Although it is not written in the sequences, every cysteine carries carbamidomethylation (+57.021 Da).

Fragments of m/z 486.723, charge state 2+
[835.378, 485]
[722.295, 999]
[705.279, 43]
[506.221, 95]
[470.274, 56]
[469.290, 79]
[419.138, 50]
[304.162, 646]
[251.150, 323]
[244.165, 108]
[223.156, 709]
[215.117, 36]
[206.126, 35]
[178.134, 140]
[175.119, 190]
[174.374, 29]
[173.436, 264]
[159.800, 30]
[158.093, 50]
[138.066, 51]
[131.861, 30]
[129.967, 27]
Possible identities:
1. HISESDER (99%)
PTMs: none | Elemental formula: C38H61N13O17 | Monoisotopic mass: 971.4308 Da | Matched intensity: 79% | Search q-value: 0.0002 | Protein: Pericentriolar material 1 protein (Pcm1, Q9R0L6) | Species: Mus musculus | Measured neutral mass: 971.431 Da
Explained peaks:
[835.378, 485] <y7>
[722.295, 999] <y6>
[705.279, 43] <?>
[506.221, 95] <y4>
[470.274, 56] <?>
[469.290, 79] <?>
[419.138, 50] <int SESD>
[304.162, 646] <y2>
[251.150, 323] <b2>
[244.165, 108] <?>
[223.156, 709] <a2>
[215.117, 36] <?>
[206.126, 35] <?>
[178.134, 140] <?>
[175.119, 190] <y1>
[174.374, 29] <?>
[173.436, 264] <?>
[159.800, 30] <?>
[158.093, 50] <y1-NH3>
[138.066, 51] <?>
[131.861, 30] <?>
[129.967, 27] <?>

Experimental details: Biological source: Mus musculus. Recorded for this sample: material: testis lysate; treatment: SLX/SLXL1 antibody immunoprecipitation. The digestion used trypsin. Dissociation method: HCD.